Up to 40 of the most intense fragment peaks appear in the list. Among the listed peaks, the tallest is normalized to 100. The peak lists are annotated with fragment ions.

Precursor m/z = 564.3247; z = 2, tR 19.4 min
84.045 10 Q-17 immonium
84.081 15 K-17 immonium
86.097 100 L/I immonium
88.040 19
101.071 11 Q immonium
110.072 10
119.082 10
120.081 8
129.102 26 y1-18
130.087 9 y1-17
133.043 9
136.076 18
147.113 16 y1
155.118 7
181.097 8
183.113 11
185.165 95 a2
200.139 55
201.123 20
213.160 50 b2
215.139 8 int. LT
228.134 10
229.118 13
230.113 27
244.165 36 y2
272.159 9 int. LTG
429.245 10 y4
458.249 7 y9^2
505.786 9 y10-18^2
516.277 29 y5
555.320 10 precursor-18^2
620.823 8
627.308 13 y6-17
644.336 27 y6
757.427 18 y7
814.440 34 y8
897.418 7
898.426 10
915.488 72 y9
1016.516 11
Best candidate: VLTGLQSGQPK 99%
Mods: none; Chemical formula: C49H86N14O16; Mass error: +0.2 ppm; From protein: SHC-transforming protein 1 (SHC1, P29353); Position in protein: 521-531; Taxon: Homo sapiens; Observed mass: 1126.635 Da

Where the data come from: The sample was obtained from Homo sapiens. Sample details: run type: fraction series; strain: Hep3B; material: cells; health: hepatocellular carcinoma; method: Q Exactive, data-dependent LC-MS/MS; fraction: fraction 9. Peptides were fragmented with HCD.